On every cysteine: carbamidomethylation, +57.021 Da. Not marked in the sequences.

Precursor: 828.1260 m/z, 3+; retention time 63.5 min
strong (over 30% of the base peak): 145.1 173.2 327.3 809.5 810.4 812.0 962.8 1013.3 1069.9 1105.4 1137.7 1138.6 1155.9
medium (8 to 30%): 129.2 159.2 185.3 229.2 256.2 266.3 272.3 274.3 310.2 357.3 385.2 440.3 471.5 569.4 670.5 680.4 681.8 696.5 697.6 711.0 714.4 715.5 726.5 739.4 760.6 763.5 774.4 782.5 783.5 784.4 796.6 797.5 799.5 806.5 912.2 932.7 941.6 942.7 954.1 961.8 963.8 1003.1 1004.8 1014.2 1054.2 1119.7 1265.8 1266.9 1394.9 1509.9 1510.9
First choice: TATALTTSILDEKPVIIASCLHK
P(correct): 0.99
PTMs: only the fixed ones
Calculated mass: 2481.3513 Da
Intensity explained: 57%
Backbone bonds with an ion: 13 of 22
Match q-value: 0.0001
Neutral mass: 2481.356 Da
Order taken from the database: T1-A2, S8-I9, P14-V15, A18-K23
Interpreted peaks:
  129.2 y1-H2O
  145.1 a2
  173.2 b2
  256.2 b3-H2O
  266.3 y2-H2O
  274.3 b3
  440.3 b5-H2O
  471.5 y8^2
  569.4 y10^2
  715.5 y6
  812.0 y14^2
  912.2 y16^2
  941.6 y8
  962.8 y17^2
  1013.3 y18^2
  1069.9 y19^2
  1105.4 y20^2
  1119.7 y10-H2O
  1137.7 y10
  1138.6 y10+i
  1155.9 y21^2
  1265.8 y11
  1266.9 y11+i
  1394.9 y12
  1509.9 y13
  1510.9 y13+i

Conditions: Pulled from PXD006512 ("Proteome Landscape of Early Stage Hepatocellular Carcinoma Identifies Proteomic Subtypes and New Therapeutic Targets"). Taxon: Homo sapiens. The proteins had been digested by trypsin. The instrument in this experiment was Orbitrap Fusion; ions were fragmented by HCD. MS2 resolution: low (0.5 m/z tolerance).